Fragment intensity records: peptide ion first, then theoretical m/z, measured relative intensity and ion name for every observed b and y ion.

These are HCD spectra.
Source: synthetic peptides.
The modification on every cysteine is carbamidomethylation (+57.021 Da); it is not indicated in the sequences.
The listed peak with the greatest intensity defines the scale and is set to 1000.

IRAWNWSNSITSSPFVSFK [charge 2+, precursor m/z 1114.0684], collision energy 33
```text
147.113 560 <y1>
270.192 130 <b2>
294.181 560 <y2>
381.213 1000 <y3>
480.282 390 <y4>
558.273 120 <b9^2>
641.352 150 <b5>
724.403 640 <y6>
811.435 230 <y7>
827.431 240 <b6>
898.467 130 <y8>
999.515 110 <y9>
1028.506 260 <b8>
1115.538 320 <b9>
1228.622 390 <b10>
1329.670 250 <b11>
1416.702 290 <b12>
1503.734 790 <b13>
1747.855 200 <b15>
1846.923 140 <b16>
```

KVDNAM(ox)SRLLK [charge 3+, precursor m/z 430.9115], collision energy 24
```text
147.113 192 <y1>
459.727 38 <b8^2>
474.768 154 <y8^2>
516.269 154 <b9^2>
532.282 654 <y9^2>
572.811 461 <b10^2>
581.816 1000 <y10^2>
616.414 38 <y5>
```

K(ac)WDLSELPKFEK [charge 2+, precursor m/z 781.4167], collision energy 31
```text
147.113 150 <y1>
276.155 60 <y2>
357.192 510 <b2>
423.224 170 <y3>
472.219 740 <b3>
551.319 40 <y4>
585.303 40 <b4>
648.372 1000 <y5>
761.456 270 <y6>
890.498 150 <y7>
977.530 530 <y8>
1090.614 270 <y9>
1205.641 900 <y10>
1391.721 170 <y11>
```

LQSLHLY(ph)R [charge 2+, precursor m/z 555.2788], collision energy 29
```text
175.119 80 <y1>
242.150 360 <b2>
329.182 140 <b3>
334.649 160 <y4^2>
391.191 50 <y5^2>
418.149 100 <y2>
434.707 350 <y6^2>
498.737 110 <y7^2>
531.233 240 <y3>
579.325 70 <b5>
668.292 580 <y4>
692.409 20 <b6>
781.376 200 <y5>
868.408 1000 <y6>
935.439 10 <b7>
```

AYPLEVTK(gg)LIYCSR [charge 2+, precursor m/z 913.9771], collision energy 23
```text
175.119 10 <y1>
235.108 10 <b2>
262.151 30 <y2>
332.160 20 <b3>
422.182 90 <y3>
445.245 10 <b4>
574.287 50 <b5>
585.245 180 <y4>
673.356 60 <b6>
691.858 20 <y10^2>
698.329 90 <y5>
774.403 30 <b7>
796.927 1000 <y12^2>
811.413 90 <y6>
878.459 30 <y13^2>
1016.541 50 <b8>
1053.551 50 <y7>
1129.625 60 <b9>
1154.599 120 <y8>
1242.709 90 <b10>
1253.667 80 <y9>
1382.710 50 <y10>
1405.773 40 <b11>
1495.794 20 <y11>
1565.803 10 <b12>
1592.846 20 <y12>
```

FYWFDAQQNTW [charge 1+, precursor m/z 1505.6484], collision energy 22
```text
205.097 60 <y1>
548.246 90 <y4>
676.305 360 <y5>
747.342 210 <y6>
759.314 120 <b5>
830.351 260 <b6>
862.369 180 <y7>
958.409 730 <b7>
1009.437 300 <y8>
1086.468 960 <b8>
1195.517 470 <y9>
1200.511 490 <b9>
1301.559 1000 <b10>
```

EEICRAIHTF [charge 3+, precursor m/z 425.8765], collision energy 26
```text
166.086 440 <y1>
259.092 10 <b2>
267.134 160 <y2>
372.711 230 <y6^2>
404.193 60 <y3>
452.727 1000 <y7^2>
505.248 10 <b8^2>
509.269 560 <y8^2>
517.277 20 <y4>
555.772 40 <b9^2>
573.790 60 <y9^2>
588.314 20 <y5>
872.429 20 <b7>
```

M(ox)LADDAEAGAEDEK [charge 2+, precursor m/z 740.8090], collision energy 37
```text
147.113 260 <y1>
261.127 1000 <b2>
276.155 470 <y2>
332.164 460 <b3>
391.182 490 <y3>
520.225 340 <y4>
591.262 230 <y5>
648.284 770 <y6>
719.321 690 <y7>
848.363 260 <y8>
919.400 270 <y9>
1034.427 270 <y10>
1149.454 380 <y11>
1220.491 540 <y12>
```

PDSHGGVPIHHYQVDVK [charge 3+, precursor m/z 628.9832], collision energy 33
```text
147.113 530 <y1>
213.087 130 <b2>
246.181 1000 <y2>
300.119 80 <b3>
325.648 60 <b7^2>
361.208 90 <y3>
374.175 70 <b8^2>
437.178 110 <b4>
444.732 210 <y7^2>
460.277 50 <y4>
494.199 70 <b5>
499.246 70 <b10^2>
513.262 160 <y8^2>
551.221 120 <b6>
567.776 130 <b11^2>
588.335 70 <y5>
618.330 170 <y10^2>
649.307 120 <b12^2>
650.289 540 <b7>
696.375 20 <y12^2>
713.337 150 <b13^2>
724.886 220 <y13^2>
747.342 60 <b8>
751.398 230 <y6>
762.871 80 <b14^2>
793.415 60 <y14^2>
820.384 440 <b15^2>
836.931 60 <y15^2>
860.426 170 <b9>
869.918 20 <b16^2>
888.457 270 <y7>
894.445 50 <y16^2>
997.485 200 <b10>
1025.516 110 <y8>
1134.544 30 <b11>
1235.653 80 <y10>
```

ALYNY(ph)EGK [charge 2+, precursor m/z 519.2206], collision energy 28
```text
147.113 160 <y1>
185.128 190 <b2>
204.134 70 <y2>
333.177 50 <y3>
427.160 300 <y6^2>
483.702 60 <y7^2>
576.207 170 <y4>
690.249 450 <y5>
853.313 1000 <y6>
966.397 10 <y7>
```